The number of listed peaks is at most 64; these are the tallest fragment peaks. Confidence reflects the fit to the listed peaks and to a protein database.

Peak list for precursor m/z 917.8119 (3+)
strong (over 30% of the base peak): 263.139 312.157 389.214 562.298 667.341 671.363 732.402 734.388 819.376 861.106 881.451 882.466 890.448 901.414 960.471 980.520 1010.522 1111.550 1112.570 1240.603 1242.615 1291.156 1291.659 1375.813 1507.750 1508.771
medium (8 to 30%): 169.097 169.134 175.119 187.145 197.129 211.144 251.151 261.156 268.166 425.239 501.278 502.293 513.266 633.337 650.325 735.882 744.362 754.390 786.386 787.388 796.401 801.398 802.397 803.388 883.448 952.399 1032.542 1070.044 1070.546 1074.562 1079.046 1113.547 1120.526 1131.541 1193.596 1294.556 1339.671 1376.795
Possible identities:
  GIPVDIHPETGKPAVEMVFTMLGAGGK, 0.99
PTMs: none
Explained intensity: 55%
Backbone bonds with an ion: 16 of 26
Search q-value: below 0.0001
Organism: Aquifex aeolicus
Order not shown by the fragments: G1-I2, V4-I6, P8-K12, G23-A24, G25-K27
Explained peaks: 261.156 y3+ | 268.166 b3+ | 312.157 internal PVD | 389.214 y5+ | 425.239 internal IPVD | 502.293 y6+ | 513.266 internal PETGK | 562.298 internal PVDIH | 633.337 y7+ | 671.363 b13++ | 732.402 b7+ | 734.388 y8+ | 754.390 y15++ | 861.106 y25+++ | 881.451 y9+ | 980.520 y10+ | 1010.522 y20++ | 1070.044 y21-H2O++ | 1070.546 y21-NH3++ | 1079.046 y21++ | 1111.550 y11+ | 1240.603 y12+ | 1242.615 y24++ | 1291.156 y25++ | 1291.659 y25++ isotope | 1339.671 y13+ | 1507.750 y15+

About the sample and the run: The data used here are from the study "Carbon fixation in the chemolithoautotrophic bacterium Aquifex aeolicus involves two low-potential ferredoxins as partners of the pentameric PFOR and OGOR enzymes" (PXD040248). The sample comes from Aquifex aeolicus. The sample: strain: VF5; material: cells; medium: SME mineral medium with thiosulfate under H2/CO2; time: late exponential phase; extract: total protein extract (5% SDS), S-Trap digestion. Digestion was done with trypsin. These are HCD spectra acquired on Q Exactive.